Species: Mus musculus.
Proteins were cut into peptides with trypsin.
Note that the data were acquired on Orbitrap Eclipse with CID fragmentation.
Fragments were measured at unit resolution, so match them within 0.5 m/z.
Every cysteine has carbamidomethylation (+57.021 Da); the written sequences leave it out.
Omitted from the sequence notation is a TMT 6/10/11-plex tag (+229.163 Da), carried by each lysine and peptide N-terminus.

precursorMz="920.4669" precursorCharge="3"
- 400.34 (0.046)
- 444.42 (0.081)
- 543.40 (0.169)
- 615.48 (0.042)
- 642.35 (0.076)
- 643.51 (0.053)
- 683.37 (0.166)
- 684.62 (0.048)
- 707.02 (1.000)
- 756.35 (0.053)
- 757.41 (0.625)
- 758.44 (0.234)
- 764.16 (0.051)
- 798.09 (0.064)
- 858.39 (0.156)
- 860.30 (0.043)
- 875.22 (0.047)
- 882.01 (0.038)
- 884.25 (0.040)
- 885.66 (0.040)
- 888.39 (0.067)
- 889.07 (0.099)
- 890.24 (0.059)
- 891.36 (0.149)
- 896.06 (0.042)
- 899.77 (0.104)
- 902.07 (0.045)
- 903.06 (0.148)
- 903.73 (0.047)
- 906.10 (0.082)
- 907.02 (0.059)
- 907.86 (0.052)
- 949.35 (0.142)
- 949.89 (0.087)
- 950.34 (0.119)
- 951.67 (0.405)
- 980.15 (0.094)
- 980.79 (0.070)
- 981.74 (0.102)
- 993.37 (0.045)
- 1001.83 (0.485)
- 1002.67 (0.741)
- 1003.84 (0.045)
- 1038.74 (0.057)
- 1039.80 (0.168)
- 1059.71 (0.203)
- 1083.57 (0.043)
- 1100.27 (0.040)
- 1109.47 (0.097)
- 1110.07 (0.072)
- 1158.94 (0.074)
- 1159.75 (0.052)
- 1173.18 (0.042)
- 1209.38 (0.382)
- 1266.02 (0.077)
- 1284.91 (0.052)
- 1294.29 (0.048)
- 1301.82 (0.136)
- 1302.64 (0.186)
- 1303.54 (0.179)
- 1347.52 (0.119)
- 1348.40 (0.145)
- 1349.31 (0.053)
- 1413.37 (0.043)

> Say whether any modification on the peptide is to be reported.
No modifications to list.

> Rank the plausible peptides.
  LTVVDTPGYGDAINCRDCFK - confident

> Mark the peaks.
[(444.42, "b2+"), (543.40, "b3+"), (642.35, "b4+"), (683.37, "y3+"), (707.02, "y9++ or y16+++"), (757.41, "b5+"), (758.44, "b5+ M+1"), (858.39, "b6+"), (903.06, "y13++"), (951.67, "y14++"), (981.74, "b16++"), (1001.83, "y15++"), (1059.71, "y16++"), (1109.47, "y17++"), (1209.38, "y19++"), (1347.52, "b11+")]

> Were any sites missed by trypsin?
Yes: after R16 (1 in all).

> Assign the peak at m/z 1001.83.
Peak m/z 1001.83 -> y15++: the last 15 residues (TPGYGDAINCRDCFK), charge 2+.

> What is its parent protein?
Septin-2 (Septin2, P42208), residues 97 to 116.